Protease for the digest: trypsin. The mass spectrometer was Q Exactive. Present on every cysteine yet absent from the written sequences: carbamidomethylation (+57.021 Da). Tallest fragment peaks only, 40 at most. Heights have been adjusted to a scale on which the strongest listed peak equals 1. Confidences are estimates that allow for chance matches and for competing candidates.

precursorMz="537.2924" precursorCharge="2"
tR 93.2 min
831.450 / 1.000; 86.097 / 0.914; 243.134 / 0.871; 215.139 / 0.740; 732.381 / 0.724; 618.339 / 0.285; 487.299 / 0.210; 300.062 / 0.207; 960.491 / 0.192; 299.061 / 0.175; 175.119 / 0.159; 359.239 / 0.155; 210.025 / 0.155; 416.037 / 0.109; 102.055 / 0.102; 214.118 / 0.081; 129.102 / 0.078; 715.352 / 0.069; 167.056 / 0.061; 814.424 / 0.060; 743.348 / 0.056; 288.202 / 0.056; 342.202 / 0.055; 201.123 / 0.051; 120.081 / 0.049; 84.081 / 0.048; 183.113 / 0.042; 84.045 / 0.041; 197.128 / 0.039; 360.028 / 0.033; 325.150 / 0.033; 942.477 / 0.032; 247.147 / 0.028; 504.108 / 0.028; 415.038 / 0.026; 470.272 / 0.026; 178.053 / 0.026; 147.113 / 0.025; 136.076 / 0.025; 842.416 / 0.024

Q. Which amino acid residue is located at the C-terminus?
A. Arginine, R.

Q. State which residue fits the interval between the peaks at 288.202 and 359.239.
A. For a gap of 71.037, the match is alanine (A), with residue mass 71.037.

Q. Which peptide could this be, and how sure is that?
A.
1. LEVNMQALR [99%]

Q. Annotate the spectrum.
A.
84.045 → imm. E-18
86.097 → imm. L/I
102.055 → imm. E
175.119 → y1
214.118 → internal-VN
215.139 → a2
243.134 → b2
288.202 → y2
342.202 → b3
359.239 → y3
470.272 → y4-17
487.299 → y4
618.339 → y5
732.381 → y6
814.424 → y7-17
831.450 → y7
942.477 → y8-18
960.491 → y8

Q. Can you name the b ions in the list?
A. b2 and b3.

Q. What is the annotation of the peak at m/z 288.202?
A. The ion observed at m/z 288.202 is y2. It represents the last 2 residues (LR), charge 1+.

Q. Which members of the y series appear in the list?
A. y1, y2, y3, y4, y5, y6, y7 and y8.

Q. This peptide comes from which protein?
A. Myosin heavy chain, non-muscle (zip, Q99323), residues 1649 to 1657.